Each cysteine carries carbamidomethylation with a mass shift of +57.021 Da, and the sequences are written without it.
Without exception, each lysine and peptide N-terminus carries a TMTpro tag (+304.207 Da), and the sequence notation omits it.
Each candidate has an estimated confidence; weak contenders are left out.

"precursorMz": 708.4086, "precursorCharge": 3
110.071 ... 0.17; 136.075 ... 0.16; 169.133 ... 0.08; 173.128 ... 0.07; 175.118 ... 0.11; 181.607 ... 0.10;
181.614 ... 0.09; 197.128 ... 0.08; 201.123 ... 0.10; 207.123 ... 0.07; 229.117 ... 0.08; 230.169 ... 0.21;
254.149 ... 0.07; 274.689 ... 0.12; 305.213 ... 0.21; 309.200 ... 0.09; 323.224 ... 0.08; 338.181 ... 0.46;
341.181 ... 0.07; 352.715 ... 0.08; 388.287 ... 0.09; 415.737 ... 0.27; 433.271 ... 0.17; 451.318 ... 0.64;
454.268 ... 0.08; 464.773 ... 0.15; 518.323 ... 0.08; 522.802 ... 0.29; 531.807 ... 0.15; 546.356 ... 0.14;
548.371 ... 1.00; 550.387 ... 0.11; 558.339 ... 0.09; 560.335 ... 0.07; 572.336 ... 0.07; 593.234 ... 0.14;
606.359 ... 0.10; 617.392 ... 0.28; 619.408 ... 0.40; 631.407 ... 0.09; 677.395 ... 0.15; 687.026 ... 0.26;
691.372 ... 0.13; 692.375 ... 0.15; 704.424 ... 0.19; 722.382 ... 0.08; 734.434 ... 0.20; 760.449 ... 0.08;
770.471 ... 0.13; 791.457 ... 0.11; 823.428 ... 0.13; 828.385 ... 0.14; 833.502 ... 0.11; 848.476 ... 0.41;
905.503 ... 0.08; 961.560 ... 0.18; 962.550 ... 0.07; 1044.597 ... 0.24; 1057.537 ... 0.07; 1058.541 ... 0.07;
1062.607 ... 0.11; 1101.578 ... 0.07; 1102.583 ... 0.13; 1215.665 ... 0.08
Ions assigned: 451.318 is y1 | 548.371 is y2 | 274.689 is y2++ | 619.408 is y3 | 734.434 is y4 | 833.502 is y5 | 962.550 is y6 | 433.271 is b1 | 546.356 is b2 | 617.392 is b3 | 704.424 is b4 | 791.457 is b5 | 848.476 is b6 | 961.560 is b7 | 1062.607 is b8 | 1044.597 is b8-H2O | 173.128 is internal TV-CO | 201.123 is internal TV | 229.117 is internal VE | 305.213 is cleaved tag
Shortlist:
#1 QIASSGLTVEVDAPK	0.99
Elemental formula: C81[13C]14H161N19[15N]4O30
Calculated monoisotopic mass: 2122.2131 Da
Share of listed intensity explained: 47%
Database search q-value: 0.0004
Species: Homo sapiens
Peptide ends: one end was not made by the enzyme
Order taken from the database: none

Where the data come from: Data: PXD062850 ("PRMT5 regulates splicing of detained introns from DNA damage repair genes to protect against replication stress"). Source organism: Homo sapiens. The sample: material: Merkel cell carcinoma cells. Protease: trypsin. The peptide ions were fragmented by HCD; the mass spectrometer was Orbitrap Eclipse.